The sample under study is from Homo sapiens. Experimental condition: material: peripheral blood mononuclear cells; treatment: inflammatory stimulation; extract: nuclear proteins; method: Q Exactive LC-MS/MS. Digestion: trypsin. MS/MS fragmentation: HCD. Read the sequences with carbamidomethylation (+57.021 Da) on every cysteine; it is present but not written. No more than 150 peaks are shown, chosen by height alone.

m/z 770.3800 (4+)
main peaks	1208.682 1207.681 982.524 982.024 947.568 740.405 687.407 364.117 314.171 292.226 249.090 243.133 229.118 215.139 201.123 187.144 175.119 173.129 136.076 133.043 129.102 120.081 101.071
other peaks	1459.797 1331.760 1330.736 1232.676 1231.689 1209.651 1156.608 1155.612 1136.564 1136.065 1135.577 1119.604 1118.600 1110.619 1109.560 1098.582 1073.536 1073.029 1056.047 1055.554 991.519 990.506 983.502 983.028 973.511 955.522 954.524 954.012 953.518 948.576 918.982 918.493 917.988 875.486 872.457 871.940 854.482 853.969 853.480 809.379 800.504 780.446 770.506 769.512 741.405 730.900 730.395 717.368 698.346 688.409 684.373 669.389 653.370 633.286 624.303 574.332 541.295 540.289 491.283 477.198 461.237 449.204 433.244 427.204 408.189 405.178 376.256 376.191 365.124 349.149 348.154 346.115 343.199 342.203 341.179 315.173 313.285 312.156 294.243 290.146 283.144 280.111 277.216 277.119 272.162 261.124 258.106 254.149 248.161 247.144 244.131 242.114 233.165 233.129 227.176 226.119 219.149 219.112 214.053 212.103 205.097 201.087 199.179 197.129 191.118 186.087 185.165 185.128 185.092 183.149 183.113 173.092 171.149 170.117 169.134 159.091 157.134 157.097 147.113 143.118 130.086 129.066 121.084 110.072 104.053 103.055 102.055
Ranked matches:
1) LEAFYGQCFGAEFVEVIKDSTPVDKTK (90%)
Modifications: only the fixed ones
Molecular formula: C140H212N32O44S
Error: -4.8 ppm
Explained intensity: 43%
Neutral mass: 3077.491 Da
Order not fixed by the main ion series: L1-E2, G6-Q7, F13-V14, S20-T21, P22-V23
Matched peaks: 120.081: imm F, 129.102: y1-H2O, 136.076: imm Y, 243.133: b2, 215.139: a2, 687.407: y6, 314.171: b3, 133.043: imm C(cam), 101.071: imm Q, 982.524: y18++ iso1, 982.024: y18++, 853.480: y15++, 1118.600: y10, 990.506: y9, 102.055: imm E, 349.149: internal YGQ, 1231.689: y11, 1055.554: y19++, 875.486: y8, 348.154: internal EAF, 688.409: y6 iso1, 1135.577: y20++, 248.161: y2, 376.256: y3, 1119.604: y10 iso1, 917.988: y16++, 953.518: y17++, 918.493: y16++ iso1, 1459.797: y13, 258.106: internal GAE, 147.113: y1, 121.084: imm F iso1, 312.156: internal PVD, 541.295: internal PVDKT, 730.900: y13++ iso1, 433.244: a4, 130.086: y1-NH3, 730.395: y13++, 461.237: b4, 983.028: y18++ iso2, 491.283: y4, 343.199: internal VDK, 1330.736: y12, 973.511: y18-NH3++, 624.303: b5, 954.012: y17++ iso1, 315.173: b3 iso1, 342.203: internal EVI, 669.389: y6-H2O, 809.379: b7, 1056.047: y19++ iso1, 405.178: internal FGAE